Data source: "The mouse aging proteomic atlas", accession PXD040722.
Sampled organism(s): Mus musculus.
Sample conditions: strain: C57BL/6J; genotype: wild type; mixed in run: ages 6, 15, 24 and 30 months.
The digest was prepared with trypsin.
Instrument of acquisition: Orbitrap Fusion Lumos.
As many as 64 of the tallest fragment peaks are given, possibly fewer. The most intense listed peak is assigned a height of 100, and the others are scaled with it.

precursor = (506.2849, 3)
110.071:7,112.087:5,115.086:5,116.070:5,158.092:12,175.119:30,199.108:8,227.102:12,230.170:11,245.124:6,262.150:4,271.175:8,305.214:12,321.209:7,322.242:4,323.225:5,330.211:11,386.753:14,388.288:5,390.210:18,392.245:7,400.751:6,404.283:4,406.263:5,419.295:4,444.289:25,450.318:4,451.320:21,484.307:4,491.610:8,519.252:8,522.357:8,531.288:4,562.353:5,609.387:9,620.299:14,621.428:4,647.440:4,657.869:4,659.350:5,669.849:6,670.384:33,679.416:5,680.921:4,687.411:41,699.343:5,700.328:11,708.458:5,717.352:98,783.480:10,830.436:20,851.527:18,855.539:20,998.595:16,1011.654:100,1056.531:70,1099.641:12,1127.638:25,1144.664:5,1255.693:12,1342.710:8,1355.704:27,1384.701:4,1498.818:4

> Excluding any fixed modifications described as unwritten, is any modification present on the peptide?
Yes. Present: a TMTpro tag on the N-terminus.

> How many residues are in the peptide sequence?
10 residues in total.

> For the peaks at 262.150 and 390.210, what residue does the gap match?
Taking the difference yields 128.060, in agreement with glutamine (Q), residue mass 128.059.

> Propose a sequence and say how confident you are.
[+304.2071]-RPEIPTEQSR (very strong, 99%)

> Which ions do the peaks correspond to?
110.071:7 unassigned,112.087:5 imm R-NH3,115.086:5 unassigned,116.070:5 unassigned,158.092:12 y1-NH3,175.119:30 y1,199.108:8 int(PT),227.102:12 int(PE),230.170:11 unassigned,245.124:6 y2-NH3,262.150:4 y2,271.175:8 b2-NH3++,305.214:12 whole tag,321.209:7 unassigned,322.242:4 unassigned,323.225:5 unassigned,330.211:11 unassigned,386.753:14 unassigned,388.288:5 unassigned,390.210:18 y3,392.245:7 unassigned,400.751:6 b4++,404.283:4 unassigned,406.263:5 unassigned,419.295:4 unassigned,444.289:25 unassigned,450.318:4 unassigned,451.320:21 unassigned,484.307:4 unassigned,491.610:8 unassigned,519.252:8 y4,522.357:8 unassigned,531.288:4 unassigned,562.353:5 unassigned,609.387:9 unassigned,620.299:14 y5,621.428:4 unassigned,647.440:4 unassigned,657.869:4 unassigned,659.350:5 unassigned,669.849:6 unassigned,670.384:33 b3-NH3,679.416:5 unassigned,680.921:4 unassigned,687.411:41 b3,699.343:5 y6-H2O,700.328:11 y6-NH3,708.458:5 unassigned,717.352:98 y6,783.480:10 unassigned,830.436:20 y7,851.527:18 unassigned,855.539:20 unassigned,998.595:16 b6,1011.654:100 unassigned,1056.531:70 y9,1099.641:12 a7,1127.638:25 b7,1144.664:5 unassigned,1255.693:12 b8,1342.710:8 unassigned,1355.704:27 unassigned,1384.701:4 unassigned,1498.818:4 unassigned